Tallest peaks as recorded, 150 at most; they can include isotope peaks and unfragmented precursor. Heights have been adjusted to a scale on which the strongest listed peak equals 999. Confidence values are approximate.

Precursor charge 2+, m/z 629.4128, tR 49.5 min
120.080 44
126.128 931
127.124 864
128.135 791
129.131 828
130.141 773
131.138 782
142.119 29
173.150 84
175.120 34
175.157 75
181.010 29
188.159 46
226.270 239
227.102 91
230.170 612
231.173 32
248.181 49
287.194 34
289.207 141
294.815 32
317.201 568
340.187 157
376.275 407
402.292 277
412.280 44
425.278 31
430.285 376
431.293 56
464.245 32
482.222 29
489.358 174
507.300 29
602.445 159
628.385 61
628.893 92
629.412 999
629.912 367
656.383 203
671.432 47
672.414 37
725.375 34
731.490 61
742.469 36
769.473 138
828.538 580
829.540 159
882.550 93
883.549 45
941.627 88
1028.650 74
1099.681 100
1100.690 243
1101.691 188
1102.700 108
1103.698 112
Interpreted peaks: 376.275 y1, 489.358 y2, 602.445 y3, 731.490 y4, 828.538 y5, 941.627 y6, 317.201 b1, 430.285 b2, 656.383 b4, 769.473 b5, 882.550 b6, 412.280 b2-H2O, 289.207 a1, 402.292 a2, 628.385 a4, 629.412 precursor^2, 227.102 PE internal, 340.187 LPE internal, 230.170 tag ion, 126.128 tag reporter, 127.124 tag reporter, 128.135 tag reporter, 129.131 tag reporter, 130.141 tag reporter, 131.138 tag reporter, 231.173 tag ion+i, 431.293 b2+i, 629.912 precursor^2+i, 829.540 y5+i, 883.549 b6+i
Match: [TMT6plex]-SLPELIK[TMT6plex] (confidence 0.50) / [TMT6plex]-SLPEILK[TMT6plex] (confidence 0.50)
Measured neutral mass: 1256.811 Da

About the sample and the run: The analysed material came from Homo sapiens. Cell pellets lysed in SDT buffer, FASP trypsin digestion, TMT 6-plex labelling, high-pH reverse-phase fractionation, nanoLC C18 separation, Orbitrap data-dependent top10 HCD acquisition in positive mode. Recorded for this sample: strain: SaOS-2; material: osteosarcoma cells; tmt mix: MST4 overexpression and empty vector control, three replicates each. Digestion of the proteins employed trypsin. Instrument: Orbitrap Fusion (fragmentation by HCD).